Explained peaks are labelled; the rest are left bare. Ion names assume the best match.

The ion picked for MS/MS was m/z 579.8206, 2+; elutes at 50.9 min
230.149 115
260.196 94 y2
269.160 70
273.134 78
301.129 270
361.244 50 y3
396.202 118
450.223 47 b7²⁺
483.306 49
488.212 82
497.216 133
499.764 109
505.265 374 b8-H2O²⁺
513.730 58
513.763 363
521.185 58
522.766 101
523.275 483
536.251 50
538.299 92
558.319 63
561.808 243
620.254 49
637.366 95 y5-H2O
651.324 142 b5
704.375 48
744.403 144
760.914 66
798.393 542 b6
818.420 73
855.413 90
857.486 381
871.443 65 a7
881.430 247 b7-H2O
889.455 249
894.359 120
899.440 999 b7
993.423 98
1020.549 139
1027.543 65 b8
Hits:
- RPYSFFTKL (confidence 0.99)
Monoisotopic mass: 1157.6233 Da
Error: +2.9 ppm
Intensity explained: 41%
Cleavages seen: 4 of 8
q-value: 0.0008
Organism: Homo sapiens
Precursor neutral mass: 1157.627 Da
Stretches of unproven order: R1-F5
Further peaks fit a co-eluting peptide: HYLYQIAHL/2 at m/z 579.31, with 269.160: y2, 301.129: b2, 744.403: y6, 818.420: b6, 857.486: y7, 889.455: b7, 1020.549: y8

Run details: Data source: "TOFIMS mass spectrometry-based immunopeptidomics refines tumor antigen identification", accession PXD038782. This sample is of Homo sapiens origin. The peptides went into the measurement without being digested by a protease. Fragmentation by CID.